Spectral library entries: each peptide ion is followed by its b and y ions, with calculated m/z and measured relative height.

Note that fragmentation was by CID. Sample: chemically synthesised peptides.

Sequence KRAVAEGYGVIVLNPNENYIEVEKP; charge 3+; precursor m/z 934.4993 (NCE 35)
301.163 | 12 (y5^2+)
356.240 | 12 (b3)
356.709 | 37 (b7^2+)
373.208 | 49 (y3)
438.240 | 12 (b8^2+)
439.237 | 25 (y7^2+)
455.309 | 37 (b4)
466.751 | 12 (b9^2+)
472.277 | 86 (y4)
496.258 | 25 (y8^2+)
516.285 | 99 (b10^2+)
526.346 | 37 (b5)
572.827 | 321 (b11^2+)
601.319 | 123 (y5)
617.801 | 25 (y10^2+)
622.362 | 395 (b12^2+)
655.389 | 136 (b6)
666.328 | 284 (y11^2+)
678.904 | 604 (b13^2+)
712.410 | 62 (b7)
714.403 | 99 (y6)
723.349 | 86 (y12^2+)
735.925 | 814 (b14^2+)
779.891 | 86 (y13^2+)
784.451 | 111 (b15^2+)
829.425 | 247 (y14^2+)
841.473 | 160 (b16^2+)
875.473 | 197 (b8)
877.467 | 210 (y7)
885.967 | 173 (y15^2+)
905.994 | 506 (b17^2+)
963.016 | 49 (b18^2+)
964.012 | 37 (y17^2+)
991.509 | 86 (y8)
1031.563 | 99 (b10)
1044.547 | 62 (b19^2+)
1045.544 | 160 (y18^2+)
1074.055 | 37 (y19^2+)
1101.089 | 382 (b20^2+)
1120.552 | 62 (y9)
1138.576 | 49 (y20^2+)
1144.647 | 123 (b11)
1165.611 | 579 (b21^2+)
1174.094 | 74 (y21^2+)
1215.145 | 271 (b22^2+)
1223.629 | 49 (y22^2+)
1234.595 | 111 (y10)
1243.716 | 123 (b12)
1259.147 | 49 (y23^2+)
1279.666 | 999 (b23^2+)
1331.648 | 679 (y11)
1337.198 | 62 (y24^2+)
1343.714 | 222 (b24^2+)
1356.800 | 99 (b13)
1445.691 | 333 (y12)
1470.843 | 99 (b14)
1558.775 | 74 (y13)
1567.896 | 12 (b15)
1657.843 | 37 (y14)

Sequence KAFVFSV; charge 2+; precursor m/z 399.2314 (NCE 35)
118.086 | 110 (y1)
200.139 | 50 (b2)
205.118 | 539 (y2)
340.692 | 160 (b6^2+)
347.208 | 140 (b3)
352.187 | 430 (y3)
446.276 | 599 (b4)
451.255 | 110 (y4)
593.345 | 879 (b5)
598.324 | 90 (y5)
680.377 | 999 (b6)

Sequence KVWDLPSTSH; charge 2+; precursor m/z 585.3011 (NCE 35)
228.171 | 100 (b2)
243.109 | 90 (y2)
344.156 | 50 (y3)
370.211 | 10 (b6^2+)
413.727 | 120 (b7^2+)
414.250 | 90 (b3)
431.188 | 80 (y4)
464.250 | 20 (b8^2+)
471.719 | 80 (y8^2+)
507.766 | 20 (b9^2+)
521.254 | 70 (y9^2+)
528.241 | 999 (y5)
529.277 | 599 (b4)
641.325 | 629 (y6)
642.361 | 529 (b5)
739.414 | 30 (b6)
756.352 | 350 (y7)
826.446 | 30 (b7)
927.493 | 90 (b8)
942.432 | 779 (y8)
1014.525 | 280 (b9)
1041.500 | 470 (y9)

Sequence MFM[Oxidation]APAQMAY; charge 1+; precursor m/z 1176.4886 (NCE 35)
426.152 | 20 (b3)
497.189 | 40 (b4)
512.217 | 10 (y4)
594.241 | 20 (b5)
665.279 | 60 (b6)
680.307 | 519 (y6)
751.344 | 180 (y7)
793.337 | 280 (b7)
898.380 | 110 (y8)
924.378 | 609 (b8)
995.415 | 999 (b9)